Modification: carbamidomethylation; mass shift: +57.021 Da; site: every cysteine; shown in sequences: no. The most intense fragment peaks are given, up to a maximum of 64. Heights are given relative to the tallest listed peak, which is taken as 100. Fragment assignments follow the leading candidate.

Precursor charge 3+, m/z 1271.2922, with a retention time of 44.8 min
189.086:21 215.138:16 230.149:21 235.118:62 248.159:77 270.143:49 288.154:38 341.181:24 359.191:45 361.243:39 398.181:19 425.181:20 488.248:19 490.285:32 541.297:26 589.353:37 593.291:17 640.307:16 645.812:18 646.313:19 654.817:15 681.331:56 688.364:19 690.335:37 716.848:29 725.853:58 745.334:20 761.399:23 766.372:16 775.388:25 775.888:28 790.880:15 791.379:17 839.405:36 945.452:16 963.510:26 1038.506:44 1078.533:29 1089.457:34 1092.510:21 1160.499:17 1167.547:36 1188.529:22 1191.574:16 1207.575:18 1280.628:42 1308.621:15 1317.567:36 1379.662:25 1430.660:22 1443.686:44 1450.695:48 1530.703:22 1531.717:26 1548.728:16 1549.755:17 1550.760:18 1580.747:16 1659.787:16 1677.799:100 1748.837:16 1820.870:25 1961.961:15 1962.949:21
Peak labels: 248.16 (y2) | 361.24 (y3) | 490.29 (y4) | 589.35 (y5) | 761.40 (y7) | 1038.51 (y9) | 1167.55 (y10) | 1280.63 (y11) | 1443.69 (y12) | 1580.75 (y13) | 790.88 (y13++) | 1677.80 (y14) | 839.41 (y14++) | 1748.84 (y15) | 1961.96 (y18) | 189.09 (b2) | 288.15 (b3) | 359.19 (b4) | 593.29 (b6) | 963.51 (b9) | 1078.53 (b10) | 1207.58 (b11) | 1308.62 (b12) | 654.82 (b12++) | 1379.66 (b13) | 690.34 (b13++) | 1450.70 (b14) | 725.85 (b14++) | 1549.76 (b15) | 775.39 (b15++) | 230.15 (y2-H2O) | 1659.79 (y14-H2O) | 270.14 (b3-H2O) | 341.18 (b4-H2O) | 488.25 (b5-H2O) | 688.36 (b7-H2O) | 645.81 (b12-H2O++) | 681.33 (b13-H2O++) | 716.85 (b14-H2O++) | 215.14 (int(TI)) | 235.12 (int(PH)) | 398.18 (int(PHY)) | 640.31 (int(PHYLE)) | 646.31 (b12-H2O++ iso1) | 775.89 (b15++ iso1) | 791.38 (y13++ iso1) | 1550.76 (b15 iso1) | 1962.95 (y18 iso1)
Best candidate: TSVAFSLKEDETAAVSTIAAAAPHYLESW[+3.9949]GDVEITK
Certainty: probable
Intensity explained: 80%
Bonds covered: 24 of 35
Protein match: 4Fe-4S ferredoxin, iron-sulfur binding domain protein (Fjoh_1635, A5FJF2)
Species: Flavobacterium johnsoniae

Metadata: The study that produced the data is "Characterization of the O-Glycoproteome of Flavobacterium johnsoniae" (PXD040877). organism=Flavobacterium johnsoniae UW101. The sample: strain: UW101; material: soluble fraction; extract: SDS-PAGE gel bands, trypsin digest. Proteolysis was carried out with trypsin. Spectra from Orbitrap Fusion Lumos.